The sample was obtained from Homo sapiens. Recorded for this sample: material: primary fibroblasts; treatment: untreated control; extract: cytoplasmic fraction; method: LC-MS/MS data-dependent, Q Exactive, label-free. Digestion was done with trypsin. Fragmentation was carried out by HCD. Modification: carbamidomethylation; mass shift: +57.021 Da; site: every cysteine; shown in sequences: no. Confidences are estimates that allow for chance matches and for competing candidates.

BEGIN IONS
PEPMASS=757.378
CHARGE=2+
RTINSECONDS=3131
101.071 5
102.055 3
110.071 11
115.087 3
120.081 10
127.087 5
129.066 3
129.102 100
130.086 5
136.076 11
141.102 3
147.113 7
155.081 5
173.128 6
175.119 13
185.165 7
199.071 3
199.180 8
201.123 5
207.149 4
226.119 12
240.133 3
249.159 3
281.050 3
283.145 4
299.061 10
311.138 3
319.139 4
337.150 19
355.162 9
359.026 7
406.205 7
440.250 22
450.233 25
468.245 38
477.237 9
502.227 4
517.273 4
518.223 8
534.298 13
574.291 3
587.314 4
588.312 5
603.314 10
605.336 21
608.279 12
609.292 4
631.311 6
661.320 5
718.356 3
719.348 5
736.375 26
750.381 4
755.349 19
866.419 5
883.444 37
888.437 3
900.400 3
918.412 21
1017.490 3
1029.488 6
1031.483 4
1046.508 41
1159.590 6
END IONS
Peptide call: [-17.0265]-QDKIYFMAGSSRK
Confidence: 99%
Close rivals: none in contention
Chemical formula: C67H104N18O20S; Backbone bonds with an ion: 7 of 12; Observed mass: 1512.741 Da; Order not fixed by the main ion series: Q1-K3, G9-R12
Peak identities:
m/z 101.071: immonium Q
m/z 120.081: immonium F
m/z 129.066: AG internal
m/z 129.102: y1-18
m/z 130.086: y1-17
m/z 136.076: immonium Y
m/z 147.113: y1
m/z 199.071: a2
m/z 283.145: YF-28 internal
m/z 311.138: YF internal
m/z 337.150: b3-18
m/z 355.162: b3
m/z 440.250: a4
m/z 450.233: b4-18
m/z 468.245: b4
m/z 517.273: y5-17
m/z 534.298: y5
m/z 588.312: y6-17
m/z 603.314: a5
m/z 605.336: y6
m/z 631.311: b5
m/z 719.348: y7-17
m/z 736.375: y7
m/z 866.419: y8-17
m/z 883.444: y8
m/z 1029.488: y9-17
m/z 1046.508: y9
m/z 1159.590: y10